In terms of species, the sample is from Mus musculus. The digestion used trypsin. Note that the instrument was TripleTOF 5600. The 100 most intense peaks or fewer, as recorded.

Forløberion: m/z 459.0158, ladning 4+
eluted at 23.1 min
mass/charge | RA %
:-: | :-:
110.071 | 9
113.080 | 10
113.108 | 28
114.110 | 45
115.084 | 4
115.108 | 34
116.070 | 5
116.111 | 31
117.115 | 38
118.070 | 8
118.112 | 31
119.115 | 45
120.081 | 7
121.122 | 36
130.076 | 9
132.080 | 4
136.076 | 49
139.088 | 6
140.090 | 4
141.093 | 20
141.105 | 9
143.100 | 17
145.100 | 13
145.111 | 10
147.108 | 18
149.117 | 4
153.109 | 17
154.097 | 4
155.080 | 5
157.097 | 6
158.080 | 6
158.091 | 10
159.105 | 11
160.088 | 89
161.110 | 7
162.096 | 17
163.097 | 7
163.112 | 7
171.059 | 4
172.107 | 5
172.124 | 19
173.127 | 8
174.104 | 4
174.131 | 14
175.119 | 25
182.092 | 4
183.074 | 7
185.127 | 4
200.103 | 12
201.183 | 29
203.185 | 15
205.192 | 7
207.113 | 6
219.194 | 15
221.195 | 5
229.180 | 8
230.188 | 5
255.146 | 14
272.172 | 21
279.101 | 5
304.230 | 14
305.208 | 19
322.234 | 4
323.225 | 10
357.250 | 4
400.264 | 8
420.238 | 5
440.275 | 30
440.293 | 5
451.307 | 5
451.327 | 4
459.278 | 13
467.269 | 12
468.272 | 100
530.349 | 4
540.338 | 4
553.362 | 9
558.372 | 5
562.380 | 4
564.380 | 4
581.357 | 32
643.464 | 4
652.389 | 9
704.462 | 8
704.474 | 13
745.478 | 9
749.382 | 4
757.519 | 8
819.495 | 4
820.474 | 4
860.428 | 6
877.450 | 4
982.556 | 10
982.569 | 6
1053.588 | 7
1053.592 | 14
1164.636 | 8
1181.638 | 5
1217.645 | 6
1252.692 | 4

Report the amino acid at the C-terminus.
R, arginine.

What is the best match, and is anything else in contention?
(itraq8)-YIAQAYDK(itraq8)PR
Confidence in the match: 0.99

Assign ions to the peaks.
113.108 → tag reporter
114.110 → tag reporter
115.108 → tag reporter
116.111 → tag reporter
117.115 → tag reporter
118.112 → tag reporter
119.115 → tag reporter
121.122 → tag reporter
136.076 → immonium Y
158.091 → y1-NH3
175.119 → y1
255.146 → y2-NH3
272.172 → y2
440.275 → a1
468.272 → b1
553.362 → a2
581.357 → b2
652.389 → b3
704.474 → y3
819.495 → y4
982.556 → y5
1053.592 → y6
1164.636 → y7-NH3
1181.638 → y7
1252.692 → y8

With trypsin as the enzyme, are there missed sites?
It has none.

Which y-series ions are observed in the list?
y1, y2, y3, y4, y5, y6, y7 and y8.

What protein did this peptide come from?
Heat shock protein 75 kDa, mitochondrial (Trap1, Q9CQN1), residues 319 to 328.

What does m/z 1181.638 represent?
m/z 1181.638, ion y7, the last 7 residues (QAYDKPR), charge 1+.